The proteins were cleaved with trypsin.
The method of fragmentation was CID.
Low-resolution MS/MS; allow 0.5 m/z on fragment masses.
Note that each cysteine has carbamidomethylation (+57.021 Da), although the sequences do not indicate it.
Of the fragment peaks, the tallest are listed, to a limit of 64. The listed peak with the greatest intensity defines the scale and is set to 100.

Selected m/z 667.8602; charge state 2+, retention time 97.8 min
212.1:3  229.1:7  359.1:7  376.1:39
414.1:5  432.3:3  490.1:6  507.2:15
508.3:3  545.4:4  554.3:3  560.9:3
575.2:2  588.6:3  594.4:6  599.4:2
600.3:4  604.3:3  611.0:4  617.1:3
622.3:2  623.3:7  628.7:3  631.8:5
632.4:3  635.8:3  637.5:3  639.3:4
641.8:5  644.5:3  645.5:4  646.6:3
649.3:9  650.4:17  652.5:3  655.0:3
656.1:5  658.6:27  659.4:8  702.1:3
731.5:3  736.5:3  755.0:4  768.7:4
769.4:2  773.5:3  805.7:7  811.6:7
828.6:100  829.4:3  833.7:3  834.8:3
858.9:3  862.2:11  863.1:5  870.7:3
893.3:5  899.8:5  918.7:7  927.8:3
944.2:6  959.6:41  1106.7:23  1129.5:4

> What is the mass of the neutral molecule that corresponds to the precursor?
1333.706 Da; that is (m/z − 1.00728) times 2.

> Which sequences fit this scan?
- NNFMPSVLTAIK 99%

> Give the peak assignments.
212.1 -> b2-NH3 | 229.1 -> b2 | 359.1 -> b3-NH3 | 376.1 -> b3 | 432.3 -> y4 | 490.1 -> b4-NH3 | 507.2 -> b4 | 508.3 -> b4 iso1 | 545.4 -> y5 | 604.3 -> b5 | 644.5 -> y6 | 658.6 -> precursor-H2O 2+ | 731.5 -> y7 | 811.6 -> y8-NH3 | 828.6 -> y8 | 829.4 -> y8 iso1 | 959.6 -> y9 | 1106.7 -> y10

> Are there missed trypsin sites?
Missed sites: 0.

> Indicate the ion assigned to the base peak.
The peak at m/z 828.6 is y8: the last 8 residues (PSVLTAIK), charge 1+.